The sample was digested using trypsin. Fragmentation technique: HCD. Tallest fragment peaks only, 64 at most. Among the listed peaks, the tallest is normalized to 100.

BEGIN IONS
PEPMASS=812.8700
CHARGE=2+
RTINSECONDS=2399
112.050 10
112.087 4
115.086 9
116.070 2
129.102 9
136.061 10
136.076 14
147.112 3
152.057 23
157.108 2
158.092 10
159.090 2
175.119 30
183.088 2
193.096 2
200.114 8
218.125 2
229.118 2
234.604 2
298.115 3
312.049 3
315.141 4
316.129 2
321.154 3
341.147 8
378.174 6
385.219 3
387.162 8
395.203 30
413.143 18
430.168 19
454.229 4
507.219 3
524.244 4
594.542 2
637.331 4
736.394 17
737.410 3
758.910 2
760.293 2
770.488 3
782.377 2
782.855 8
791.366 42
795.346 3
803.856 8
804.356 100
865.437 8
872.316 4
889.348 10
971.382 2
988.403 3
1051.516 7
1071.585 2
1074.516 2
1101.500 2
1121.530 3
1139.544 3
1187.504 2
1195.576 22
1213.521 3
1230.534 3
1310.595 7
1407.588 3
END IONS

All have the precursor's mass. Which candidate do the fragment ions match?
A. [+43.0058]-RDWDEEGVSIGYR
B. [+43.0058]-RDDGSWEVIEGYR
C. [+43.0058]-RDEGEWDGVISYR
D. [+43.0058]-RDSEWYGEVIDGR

Answer: B
Matched b and y ion counts: 6 for A, 17 for B, 4 for C and 4 for D.

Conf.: confident
Peak identities: {"112.087": "imm R-NH3", "136.076": "imm Y", "157.108": "y1-H2O", "158.092": "y1-NH3", "159.090": "imm W", "175.119": "y1", "200.114": "b1", "229.118": "int(EV)", "298.115": "b2-NH3", "315.141": "b2", "316.129": "int(WE)", "321.154": "y2-NH3", "378.174": "y3-NH3", "395.203": "y3", "413.143": "b3-NH3", "430.168": "b3", "507.219": "y4-NH3", "524.244": "y4", "637.331": "y5", "736.394": "y6", "760.293": "b6", "803.856": "precursor-H2O^2", "804.356": "precursor-NH3^2", "865.437": "y7", "872.316": "b7-NH3", "889.348": "b7", "971.382": "b8-NH3", "988.403": "b8", "1051.516": "y8", "1101.500": "b9", "1121.530": "y9-NH3", "1195.576": "y10", "1213.521": "b10-NH3", "1230.534": "b10", "1310.595": "y11"}